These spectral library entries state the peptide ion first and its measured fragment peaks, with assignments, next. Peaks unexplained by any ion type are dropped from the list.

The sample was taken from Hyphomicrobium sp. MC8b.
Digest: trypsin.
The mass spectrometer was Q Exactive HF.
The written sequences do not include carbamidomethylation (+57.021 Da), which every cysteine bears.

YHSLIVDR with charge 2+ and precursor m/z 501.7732
72.081 -- 13 "imm(V)"
86.097 -- 100 "imm(L/I)"
88.040 -- 4 "imm(D)"
110.072 -- 96 "imm(H)"
112.087 -- 11 "imm(R-17)"
136.076 -- 29 "imm(Y)"
158.092 -- 11 "y1-17"
175.119 -- 89 "y1"
183.113 -- 3 "int. SL-18"
197.104 -- 3 "int. HS-28"
199.180 -- 19 "int. LI-28"
201.123 -- 14 "int. SL"
225.098 -- 16 "int. HS"
227.177 -- 4 "int. LI"
273.137 -- 28 "a2"
290.145 -- 3 "y2"
301.129 -- 82 "b2"
314.206 -- 15 "int. SLI"
370.150 -- 10 "b3-18"
372.186 -- 4 "y3-17"
388.161 -- 11 "b3"
389.215 -- 3 "y3"
411.236 -- 15 "y7-18(2+)"
420.239 -- 6 "y7(2+)"
615.383 -- 19 "y5"
684.407 -- 7 "y6-18"
702.414 -- 72 "y6"
ID confidence: 99%